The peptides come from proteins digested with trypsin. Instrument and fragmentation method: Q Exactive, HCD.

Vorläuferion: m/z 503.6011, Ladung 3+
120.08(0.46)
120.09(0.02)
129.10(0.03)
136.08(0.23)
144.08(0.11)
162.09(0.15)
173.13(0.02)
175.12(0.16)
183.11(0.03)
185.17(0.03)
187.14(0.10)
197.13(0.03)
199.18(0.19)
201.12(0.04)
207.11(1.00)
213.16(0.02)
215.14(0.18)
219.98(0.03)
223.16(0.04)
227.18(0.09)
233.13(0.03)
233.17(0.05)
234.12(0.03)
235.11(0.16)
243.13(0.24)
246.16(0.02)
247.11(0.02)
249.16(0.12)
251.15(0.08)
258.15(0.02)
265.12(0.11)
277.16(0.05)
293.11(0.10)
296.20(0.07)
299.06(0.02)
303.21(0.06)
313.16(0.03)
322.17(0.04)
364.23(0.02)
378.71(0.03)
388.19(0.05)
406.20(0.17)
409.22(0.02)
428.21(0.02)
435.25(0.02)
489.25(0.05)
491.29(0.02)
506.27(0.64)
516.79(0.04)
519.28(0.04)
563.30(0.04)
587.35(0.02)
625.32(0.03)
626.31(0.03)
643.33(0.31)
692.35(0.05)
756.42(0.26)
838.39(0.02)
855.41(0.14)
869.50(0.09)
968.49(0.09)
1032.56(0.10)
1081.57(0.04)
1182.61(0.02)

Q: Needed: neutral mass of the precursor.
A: Applying (m/z − 1.00728) × 3 yields 1507.781 Da.

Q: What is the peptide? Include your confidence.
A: SFLEYILHPYAR
Match probability: 99%

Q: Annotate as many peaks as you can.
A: 207.11 a2, 506.27 y4, 120.08 immonium F, 643.33 y5, 756.42 y6, 243.13 internal-LE, 136.08 immonium Y, 199.18 internal-IL-CO, 215.14 internal-LE-CO, 406.20 internal-LEY, 175.12 y1, 235.11 b2, 249.16 internal-YI-CO, 265.12 internal-EY-CO, 1032.56 y8, 293.11 internal-EY, 869.50 y7, 227.18 internal-IL, 251.15 internal-LH, 489.25 y4-NH3, 277.16 internal-YI, 388.19 internal-LEY-H2O, 519.28 internal-LEYI, 223.16 internal-LH-CO, 322.17 y5++, 516.79 y8++, 378.71 y6++, 246.16 y2, 364.23 internal-ILH, 409.22 y3, 435.25 y7++

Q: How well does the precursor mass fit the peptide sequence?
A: Theory gives m/z 503.6014; the error is then -0.6 ppm.

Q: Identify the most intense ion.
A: The peak at m/z 207.11 comes from a2, that is, the first 2 residues (SF), charge 1+, minus CO.

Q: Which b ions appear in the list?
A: b2.

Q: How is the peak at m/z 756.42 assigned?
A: For m/z 756.42, the assignment is y6: the last 6 residues (LHPYAR), charge 1+.